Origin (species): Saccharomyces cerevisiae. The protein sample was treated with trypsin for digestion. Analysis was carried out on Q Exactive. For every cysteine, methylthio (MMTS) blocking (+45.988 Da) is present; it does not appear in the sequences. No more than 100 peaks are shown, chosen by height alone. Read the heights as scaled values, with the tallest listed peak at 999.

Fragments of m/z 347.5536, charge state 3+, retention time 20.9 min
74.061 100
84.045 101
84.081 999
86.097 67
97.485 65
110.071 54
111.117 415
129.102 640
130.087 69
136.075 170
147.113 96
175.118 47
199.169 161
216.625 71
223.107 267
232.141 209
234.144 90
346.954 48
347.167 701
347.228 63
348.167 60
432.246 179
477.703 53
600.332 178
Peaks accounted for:
74.061 y1^2
84.081 Imm-K-NH3
86.097 Imm-L/I
129.102 y1-H2O
130.087 y1-NH3
147.113 y1
216.625 y4^2
234.144 y2
432.246 y4
600.332 y6
ID: KLAKPAPTSK, 90%
Elemental formula: C47H85N13O13
Calculated monoisotopic mass: 1039.6390 Da
Precursor mass error: -0.0 ppm
Explained intensity: 51%
Bonds covered: 4 of 9
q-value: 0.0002
Protein: Topoisomerase I damage affected protein 4 (TDA4, P47153)
Taxon: Saccharomyces cerevisiae